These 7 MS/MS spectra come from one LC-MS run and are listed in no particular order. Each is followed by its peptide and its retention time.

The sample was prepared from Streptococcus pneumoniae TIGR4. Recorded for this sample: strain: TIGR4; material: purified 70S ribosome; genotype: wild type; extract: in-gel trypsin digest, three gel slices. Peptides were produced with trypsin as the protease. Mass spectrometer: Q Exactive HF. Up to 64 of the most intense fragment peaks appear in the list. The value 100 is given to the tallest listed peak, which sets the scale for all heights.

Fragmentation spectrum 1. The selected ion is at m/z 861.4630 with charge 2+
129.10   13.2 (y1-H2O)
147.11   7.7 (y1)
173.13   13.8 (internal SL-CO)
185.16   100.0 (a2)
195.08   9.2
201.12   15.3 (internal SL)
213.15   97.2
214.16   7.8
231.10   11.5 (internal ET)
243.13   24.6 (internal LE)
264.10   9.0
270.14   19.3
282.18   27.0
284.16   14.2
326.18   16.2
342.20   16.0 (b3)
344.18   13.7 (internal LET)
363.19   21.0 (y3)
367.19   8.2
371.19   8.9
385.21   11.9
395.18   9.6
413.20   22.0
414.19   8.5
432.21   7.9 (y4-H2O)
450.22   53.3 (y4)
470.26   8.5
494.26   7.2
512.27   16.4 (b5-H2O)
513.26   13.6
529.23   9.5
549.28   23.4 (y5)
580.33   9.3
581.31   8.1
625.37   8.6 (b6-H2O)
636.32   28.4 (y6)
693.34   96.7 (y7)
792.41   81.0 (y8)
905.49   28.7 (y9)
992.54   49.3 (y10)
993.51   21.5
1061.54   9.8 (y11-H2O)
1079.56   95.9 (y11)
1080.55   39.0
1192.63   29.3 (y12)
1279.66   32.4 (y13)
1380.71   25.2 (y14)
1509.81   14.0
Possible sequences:
#1 VLETSLSSIVGSVSSEK (99%)
Eluted at 74.3 min

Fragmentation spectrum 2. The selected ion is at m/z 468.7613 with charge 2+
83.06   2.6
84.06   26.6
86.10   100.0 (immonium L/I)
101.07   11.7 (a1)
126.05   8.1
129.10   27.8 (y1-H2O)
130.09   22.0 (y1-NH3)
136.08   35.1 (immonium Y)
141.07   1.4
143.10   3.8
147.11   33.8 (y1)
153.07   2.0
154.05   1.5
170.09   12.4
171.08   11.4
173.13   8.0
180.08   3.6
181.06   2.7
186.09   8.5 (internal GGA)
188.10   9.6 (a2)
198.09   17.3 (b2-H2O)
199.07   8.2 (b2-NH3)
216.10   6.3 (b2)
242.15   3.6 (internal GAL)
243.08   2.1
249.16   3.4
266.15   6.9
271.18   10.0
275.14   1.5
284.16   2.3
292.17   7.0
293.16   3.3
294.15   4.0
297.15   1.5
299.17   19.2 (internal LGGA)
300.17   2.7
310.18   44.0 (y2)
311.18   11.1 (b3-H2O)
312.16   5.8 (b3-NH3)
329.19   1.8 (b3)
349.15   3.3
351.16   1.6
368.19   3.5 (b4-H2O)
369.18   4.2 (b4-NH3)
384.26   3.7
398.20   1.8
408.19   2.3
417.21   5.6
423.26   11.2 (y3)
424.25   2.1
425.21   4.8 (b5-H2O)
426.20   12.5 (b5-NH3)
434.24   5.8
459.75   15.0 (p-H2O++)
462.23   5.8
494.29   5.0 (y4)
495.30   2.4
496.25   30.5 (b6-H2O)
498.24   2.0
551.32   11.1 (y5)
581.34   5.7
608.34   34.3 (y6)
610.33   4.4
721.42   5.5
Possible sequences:
#1 QSLGGALYK (99%)
Eluted at 41.7 min

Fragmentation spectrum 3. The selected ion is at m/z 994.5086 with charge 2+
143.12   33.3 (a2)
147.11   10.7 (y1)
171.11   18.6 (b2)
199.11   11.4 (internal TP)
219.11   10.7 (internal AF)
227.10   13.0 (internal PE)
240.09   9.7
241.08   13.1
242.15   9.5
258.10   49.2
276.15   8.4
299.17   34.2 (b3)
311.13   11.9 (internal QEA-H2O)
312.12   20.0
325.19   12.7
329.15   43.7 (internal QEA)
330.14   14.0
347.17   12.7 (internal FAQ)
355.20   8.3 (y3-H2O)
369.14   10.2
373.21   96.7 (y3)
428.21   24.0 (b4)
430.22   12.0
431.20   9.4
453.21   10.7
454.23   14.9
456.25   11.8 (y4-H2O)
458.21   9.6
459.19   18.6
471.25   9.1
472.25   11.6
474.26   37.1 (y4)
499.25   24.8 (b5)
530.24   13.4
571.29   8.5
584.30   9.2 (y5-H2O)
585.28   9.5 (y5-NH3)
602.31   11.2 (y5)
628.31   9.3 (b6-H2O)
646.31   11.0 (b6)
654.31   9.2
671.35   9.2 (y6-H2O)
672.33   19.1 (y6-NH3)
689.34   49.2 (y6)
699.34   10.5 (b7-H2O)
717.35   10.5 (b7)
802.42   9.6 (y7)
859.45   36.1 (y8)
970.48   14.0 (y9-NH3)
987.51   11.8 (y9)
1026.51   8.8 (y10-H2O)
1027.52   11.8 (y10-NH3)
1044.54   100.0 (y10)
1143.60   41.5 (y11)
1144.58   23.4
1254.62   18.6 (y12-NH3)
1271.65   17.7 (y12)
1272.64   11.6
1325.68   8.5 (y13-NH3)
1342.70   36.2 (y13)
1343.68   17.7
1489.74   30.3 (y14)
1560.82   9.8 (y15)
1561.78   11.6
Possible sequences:
#1 GIQEAFAQVGQGLSQTPEK (99%)
Eluted at 69.7 min

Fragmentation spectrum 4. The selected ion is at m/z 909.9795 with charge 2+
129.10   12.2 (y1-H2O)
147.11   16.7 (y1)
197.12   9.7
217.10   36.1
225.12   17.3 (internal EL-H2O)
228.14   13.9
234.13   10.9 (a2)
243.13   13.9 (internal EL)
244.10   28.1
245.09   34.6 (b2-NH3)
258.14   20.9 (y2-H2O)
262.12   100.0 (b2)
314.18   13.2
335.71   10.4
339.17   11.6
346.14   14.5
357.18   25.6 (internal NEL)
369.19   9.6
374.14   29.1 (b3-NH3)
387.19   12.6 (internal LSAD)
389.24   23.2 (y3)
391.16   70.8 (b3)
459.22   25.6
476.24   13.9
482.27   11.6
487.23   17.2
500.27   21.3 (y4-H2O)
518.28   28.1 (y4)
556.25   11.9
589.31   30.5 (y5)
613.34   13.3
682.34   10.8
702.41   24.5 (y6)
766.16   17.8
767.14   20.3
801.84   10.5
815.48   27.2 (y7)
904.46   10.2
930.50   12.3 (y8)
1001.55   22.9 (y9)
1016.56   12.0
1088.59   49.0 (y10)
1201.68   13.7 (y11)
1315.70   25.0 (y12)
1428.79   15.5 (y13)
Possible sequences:
#1 FNELNLSADLLAEIEK (99%)
Eluted at 89.7 min

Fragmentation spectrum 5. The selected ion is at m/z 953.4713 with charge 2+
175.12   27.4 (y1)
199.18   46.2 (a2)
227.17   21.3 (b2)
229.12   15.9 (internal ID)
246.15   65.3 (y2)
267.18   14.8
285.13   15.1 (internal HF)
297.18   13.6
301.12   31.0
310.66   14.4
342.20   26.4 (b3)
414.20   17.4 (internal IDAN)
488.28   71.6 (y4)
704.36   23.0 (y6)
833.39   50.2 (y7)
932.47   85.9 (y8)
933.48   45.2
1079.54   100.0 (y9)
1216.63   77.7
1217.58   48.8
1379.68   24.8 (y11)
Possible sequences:
#1 LIDANYHFVETDIEAR (99%)
Eluted at 65.6 min

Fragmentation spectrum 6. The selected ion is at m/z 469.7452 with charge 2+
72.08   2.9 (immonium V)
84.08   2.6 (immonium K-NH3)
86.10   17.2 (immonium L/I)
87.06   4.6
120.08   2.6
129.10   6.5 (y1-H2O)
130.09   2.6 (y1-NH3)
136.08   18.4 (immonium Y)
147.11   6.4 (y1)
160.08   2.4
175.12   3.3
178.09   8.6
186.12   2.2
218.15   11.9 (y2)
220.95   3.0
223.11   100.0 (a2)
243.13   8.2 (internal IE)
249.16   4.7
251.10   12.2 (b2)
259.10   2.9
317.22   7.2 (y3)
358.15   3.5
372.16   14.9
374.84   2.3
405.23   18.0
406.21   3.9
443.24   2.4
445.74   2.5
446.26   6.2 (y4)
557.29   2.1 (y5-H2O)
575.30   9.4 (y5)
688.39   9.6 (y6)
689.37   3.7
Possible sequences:
#1 SYIEEVAK (99%)
Eluted at 38.9 min

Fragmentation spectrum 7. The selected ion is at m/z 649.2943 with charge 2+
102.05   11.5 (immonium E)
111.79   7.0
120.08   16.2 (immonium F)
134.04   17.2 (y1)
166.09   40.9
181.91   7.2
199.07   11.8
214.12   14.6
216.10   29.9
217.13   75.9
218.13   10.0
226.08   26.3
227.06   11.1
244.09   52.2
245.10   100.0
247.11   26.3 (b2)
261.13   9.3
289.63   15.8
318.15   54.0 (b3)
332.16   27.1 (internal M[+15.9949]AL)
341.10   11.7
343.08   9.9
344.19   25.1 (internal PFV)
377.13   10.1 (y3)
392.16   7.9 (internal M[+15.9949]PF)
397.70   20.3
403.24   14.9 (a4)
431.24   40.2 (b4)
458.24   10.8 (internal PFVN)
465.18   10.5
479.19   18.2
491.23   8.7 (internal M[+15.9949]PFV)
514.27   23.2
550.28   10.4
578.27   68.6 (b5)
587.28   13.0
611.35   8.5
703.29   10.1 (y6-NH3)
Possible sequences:
#1 VM[+15.9949]ALM[+15.9949]PFVNED (99%)
Eluted at 60.2 min